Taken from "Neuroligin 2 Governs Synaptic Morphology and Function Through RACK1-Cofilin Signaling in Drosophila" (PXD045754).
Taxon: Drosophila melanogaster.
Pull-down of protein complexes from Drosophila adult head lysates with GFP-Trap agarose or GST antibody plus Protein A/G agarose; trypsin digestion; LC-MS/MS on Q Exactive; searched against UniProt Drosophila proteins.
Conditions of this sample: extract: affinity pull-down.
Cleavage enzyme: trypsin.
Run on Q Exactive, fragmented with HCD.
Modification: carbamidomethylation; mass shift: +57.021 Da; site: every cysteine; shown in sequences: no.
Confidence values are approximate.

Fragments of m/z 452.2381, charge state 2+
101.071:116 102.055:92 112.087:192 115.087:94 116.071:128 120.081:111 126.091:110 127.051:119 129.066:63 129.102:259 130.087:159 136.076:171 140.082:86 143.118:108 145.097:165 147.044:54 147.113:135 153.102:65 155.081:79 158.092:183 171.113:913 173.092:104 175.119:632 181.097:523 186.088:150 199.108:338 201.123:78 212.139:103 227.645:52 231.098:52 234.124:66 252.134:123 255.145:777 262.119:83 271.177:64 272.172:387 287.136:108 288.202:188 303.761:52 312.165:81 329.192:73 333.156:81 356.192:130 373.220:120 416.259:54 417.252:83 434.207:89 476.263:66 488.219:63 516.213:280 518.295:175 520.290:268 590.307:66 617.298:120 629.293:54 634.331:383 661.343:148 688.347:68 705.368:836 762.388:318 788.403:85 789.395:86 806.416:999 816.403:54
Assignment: PTANFTPR, probability 99%
PTMs: none | Monoisotopic mass: 902.4610 Da | Mass error: +0.7 ppm | Cleavages seen: 7 of 7 | Organism: Drosophila melanogaster | Precursor neutral mass: 902.462 Da | Cleavage: one end was not made by the enzyme | Residues the ladder does not order: none
Peak labels: 112.087 imm R-NH3; 120.081 imm F; 145.097 int. TA-CO; 155.081 int. TA-H2O; 158.092 y1-NH3+; 171.113 a2+; 173.092 int. TA; 175.119 y1+; 181.097 b2-H2O+; 186.088 int. AN; 199.108 b2+; 234.124 int. NF-CO; 252.134 b3-H2O+; 255.145 y2-NH3+; 262.119 int. NF; 272.172 y2+; 287.136 int. TAN; 333.156 int. ANF; 356.192 y3-NH3+; 373.220 y3+; 520.290 y4+; 634.331 y5+; 688.347 y6-NH3+; 705.368 y6+; 788.403 y7-H2O+; 789.395 y7-NH3+; 806.416 y7+